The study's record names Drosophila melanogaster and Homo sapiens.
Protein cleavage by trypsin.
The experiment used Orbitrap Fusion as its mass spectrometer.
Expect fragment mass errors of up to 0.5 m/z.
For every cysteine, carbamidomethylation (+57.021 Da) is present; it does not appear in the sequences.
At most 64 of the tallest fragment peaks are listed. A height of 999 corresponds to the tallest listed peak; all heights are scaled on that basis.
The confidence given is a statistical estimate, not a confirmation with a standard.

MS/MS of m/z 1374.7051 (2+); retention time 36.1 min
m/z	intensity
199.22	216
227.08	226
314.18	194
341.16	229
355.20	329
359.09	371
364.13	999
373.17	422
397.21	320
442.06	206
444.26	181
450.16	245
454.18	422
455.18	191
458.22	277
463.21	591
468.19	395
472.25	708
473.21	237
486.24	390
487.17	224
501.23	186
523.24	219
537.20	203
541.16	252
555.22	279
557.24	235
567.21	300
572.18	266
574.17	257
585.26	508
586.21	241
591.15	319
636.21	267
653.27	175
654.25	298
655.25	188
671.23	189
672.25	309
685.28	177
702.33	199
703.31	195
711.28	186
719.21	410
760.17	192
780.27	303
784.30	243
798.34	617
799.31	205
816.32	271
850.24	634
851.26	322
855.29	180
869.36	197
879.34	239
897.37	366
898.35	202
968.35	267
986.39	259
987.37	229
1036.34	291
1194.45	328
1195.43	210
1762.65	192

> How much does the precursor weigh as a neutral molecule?
2747.396 Da, where the mass equals 2 times (m/z − 1.00728).

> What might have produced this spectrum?
LISTAVSGSVAPLLSSAGTWMQQVGCK 99%

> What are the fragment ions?
199.22,a2
227.08,b2
314.18,b3
364.13,y3
397.21,b4-H2O
458.22,a5
463.21,y4
468.19,b5-H2O
486.24,b5
557.24,a6
567.21,b6-H2O
574.17,y5-NH3
585.26,b6
586.21,b6 isotope
591.15,y5
654.25,b7-H2O
672.25,b7
711.28,b8-H2O
719.21,y6
798.34,b9-H2O
799.31,b9-H2O isotope
816.32,b9
850.24,y7
851.26,y7 isotope
897.37,b10-H2O
898.35,b10-H2O isotope
968.35,b11-H2O
986.39,b11
1036.34,y8
1194.45,y10
1195.43,y10 isotope
1762.65,y16

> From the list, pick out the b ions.
b2, b3, b5, b6, b7, b9 and b11.

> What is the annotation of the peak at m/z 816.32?
At m/z 816.32: b9, corresponding to the first 9 residues (LISTAVSGS), charge 1+.